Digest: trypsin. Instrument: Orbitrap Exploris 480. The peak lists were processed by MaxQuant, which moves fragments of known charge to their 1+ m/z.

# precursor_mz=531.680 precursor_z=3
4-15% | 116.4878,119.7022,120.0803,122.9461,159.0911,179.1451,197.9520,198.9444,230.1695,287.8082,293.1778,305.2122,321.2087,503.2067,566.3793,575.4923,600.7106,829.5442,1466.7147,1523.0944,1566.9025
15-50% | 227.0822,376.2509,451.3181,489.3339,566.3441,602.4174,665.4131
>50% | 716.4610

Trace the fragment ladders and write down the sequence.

Neutral mass 1592.018 Da (precursor m/z 531.680, 3+).

Reading from the C-terminal end, the y series starts at water plus a proton (19.018):
y1 451.3181: +432.3003 = K(+304.21)
y2 566.3441: +115.0260 = D
y3 665.4131: +99.0690 = V
Mass difference, last y ion to MH+: 927.61 = unidentified residues

b series, N-terminal end first, starting from the mass of a proton (1.007):
b1 376.2509: +375.2436 = A with the terminal +304.21
b2 489.3339: +113.0830 = L/I
b3 602.4174: +113.0835 = L/I
b4 716.4610: +114.0436 = N
b5 829.5442: +113.0832 = L/I

From b 829.5442, y 665.4131 and the neutral mass: 99.08 = V

The spectrum is assigned to (tmtpro)-AILNIVVDK(tmtpro), calculated mass 1592.016 Da. Telling L from I takes more than these masses.

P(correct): 0.99
Peak annotations:
  305.2122 intact tag
  376.2509 b1
  451.3181 y1
  489.3339 b2
  566.3441 y2
  602.4174 b3
  665.4131 y3
  716.4610 b4
  829.5442 b5